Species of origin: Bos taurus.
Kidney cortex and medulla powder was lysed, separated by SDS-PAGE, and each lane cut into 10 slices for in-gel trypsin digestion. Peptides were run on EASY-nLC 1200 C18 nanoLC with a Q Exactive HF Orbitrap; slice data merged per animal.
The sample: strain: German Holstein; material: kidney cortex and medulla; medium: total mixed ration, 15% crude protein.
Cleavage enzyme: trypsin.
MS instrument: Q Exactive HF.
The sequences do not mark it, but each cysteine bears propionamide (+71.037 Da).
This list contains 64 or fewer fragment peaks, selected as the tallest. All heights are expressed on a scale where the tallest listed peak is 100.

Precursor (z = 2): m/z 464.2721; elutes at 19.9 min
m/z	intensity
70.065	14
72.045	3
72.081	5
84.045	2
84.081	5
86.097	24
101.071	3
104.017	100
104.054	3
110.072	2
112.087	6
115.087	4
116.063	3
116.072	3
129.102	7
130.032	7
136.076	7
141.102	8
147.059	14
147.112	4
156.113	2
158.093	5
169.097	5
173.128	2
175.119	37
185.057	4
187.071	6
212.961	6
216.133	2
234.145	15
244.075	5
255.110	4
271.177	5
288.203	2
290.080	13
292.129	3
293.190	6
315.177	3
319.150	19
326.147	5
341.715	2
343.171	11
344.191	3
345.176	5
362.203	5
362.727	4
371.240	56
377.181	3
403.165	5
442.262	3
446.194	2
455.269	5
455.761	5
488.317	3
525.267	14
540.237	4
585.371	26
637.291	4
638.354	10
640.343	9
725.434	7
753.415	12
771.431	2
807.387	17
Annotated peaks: 70.065 (imm(P)); 72.081 (imm(V)); 86.097 (imm(L/I)); 112.087 (imm(R-NH3)); 158.093 (y1-NH3); 175.119 (y1); 187.071 (b2); 271.177 (y2-NH3); 288.203 (y2); 293.190 (y5++); 315.177 (a3); 326.147 (b3-NH3); 343.171 (b3); 362.727 (y6-NH3++); 371.240 (y6++); 455.269 (prec-H2O++); 455.761 (prec-NH3++); 488.317 (y4); 585.371 (y5); 640.343 (b6)
Sequences that fit:
* ADRPTVIR (98%)
Calculated monoisotopic mass: 926.5298 Da
Explained intensity: 40%
Cleavages seen: 5 of 7
Source protein: Low-density lipoprotein receptor-related protein 2 (LRP2, F1N6H1)
Species: Bos taurus